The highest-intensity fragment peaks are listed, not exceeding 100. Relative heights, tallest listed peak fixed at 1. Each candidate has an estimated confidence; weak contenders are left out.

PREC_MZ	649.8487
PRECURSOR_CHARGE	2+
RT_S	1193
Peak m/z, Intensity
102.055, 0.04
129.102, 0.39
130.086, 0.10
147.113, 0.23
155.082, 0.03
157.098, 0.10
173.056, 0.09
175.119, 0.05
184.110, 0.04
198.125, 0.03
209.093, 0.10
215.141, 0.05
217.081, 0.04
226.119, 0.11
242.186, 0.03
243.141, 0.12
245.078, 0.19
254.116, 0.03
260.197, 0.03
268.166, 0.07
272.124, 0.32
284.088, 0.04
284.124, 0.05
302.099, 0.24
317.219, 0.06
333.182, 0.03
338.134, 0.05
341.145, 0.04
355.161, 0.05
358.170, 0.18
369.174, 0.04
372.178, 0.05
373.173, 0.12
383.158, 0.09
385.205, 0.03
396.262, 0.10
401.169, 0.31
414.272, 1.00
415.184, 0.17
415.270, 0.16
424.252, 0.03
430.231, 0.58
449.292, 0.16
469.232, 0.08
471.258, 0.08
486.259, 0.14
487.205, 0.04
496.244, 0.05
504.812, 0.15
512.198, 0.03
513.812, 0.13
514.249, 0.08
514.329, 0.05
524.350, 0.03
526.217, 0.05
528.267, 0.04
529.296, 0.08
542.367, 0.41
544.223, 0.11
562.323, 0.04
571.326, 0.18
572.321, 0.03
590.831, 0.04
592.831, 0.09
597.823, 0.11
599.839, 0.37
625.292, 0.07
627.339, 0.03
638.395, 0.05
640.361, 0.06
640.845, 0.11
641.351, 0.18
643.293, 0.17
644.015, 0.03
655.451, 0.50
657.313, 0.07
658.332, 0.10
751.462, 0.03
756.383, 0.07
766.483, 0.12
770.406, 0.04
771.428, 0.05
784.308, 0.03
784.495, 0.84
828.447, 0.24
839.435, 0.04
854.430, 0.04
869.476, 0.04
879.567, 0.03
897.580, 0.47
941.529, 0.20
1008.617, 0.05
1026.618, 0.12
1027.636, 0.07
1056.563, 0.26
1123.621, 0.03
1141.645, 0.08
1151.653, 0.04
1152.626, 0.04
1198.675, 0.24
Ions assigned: 147.11 [y1], 333.18 [y3], 430.23 [y4], 529.30 [y5], 658.33 [y6], 771.43 [y7], 828.45 [y8], 941.53 [y9], 1056.56 [y10], 592.83 [y11 2+], 243.14 [b2], 358.17 [b3], 471.26 [b4], 641.35 [b6], 770.41 [b7], 869.48 [b8], 129.10 [y1-H2O], 130.09 [y1-NH3], 226.12 [b2-NH3], 341.15 [b3-NH3], 640.85 [p-H2O 2+], 284.12 [internal-PGE], 102.06 [imm(E)]
First choice: NKDLGIEVPGEK [0.90]
Formula: C56H95N15O20 | Precursor mass error: -3.8 ppm | Cleavages seen: 10 of 11 | Observed mass: 1297.683 Da | Residues whose order the peaks leave open: G10-E11
Apparently also in the isolation window: VGDELEIKPGIK (2+), giving 157.10 [b2], 260.20 [y2], 272.12 [b3], 317.22 [y3], 401.17 [b4], 414.27 [y4], 514.25 [b5], 542.37 [y5], 643.29 [b6], 655.45 [y6], 756.38 [b7], 784.50 [y7], 897.58 [y8], 1026.62 [y9], 1141.65 [y10], 1198.68 [y11]

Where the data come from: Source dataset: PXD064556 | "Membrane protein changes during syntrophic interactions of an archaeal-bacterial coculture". Species listed for the study: Nitratidesulfovibrio vulgaris str. Hildenborough and Methanococcus maripaludis S2. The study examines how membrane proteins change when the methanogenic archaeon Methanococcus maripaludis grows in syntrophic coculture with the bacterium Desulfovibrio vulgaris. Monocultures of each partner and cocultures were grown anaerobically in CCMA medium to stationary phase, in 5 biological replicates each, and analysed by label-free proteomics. Conditions of this sample: treatment: monoculture; material: whole cells; medium: CCMA medium, anaerobic, 37 °C; time: stationary phase. Protease used: trypsin. Instrument and fragmentation method: Orbitrap Exploris 480, HCD.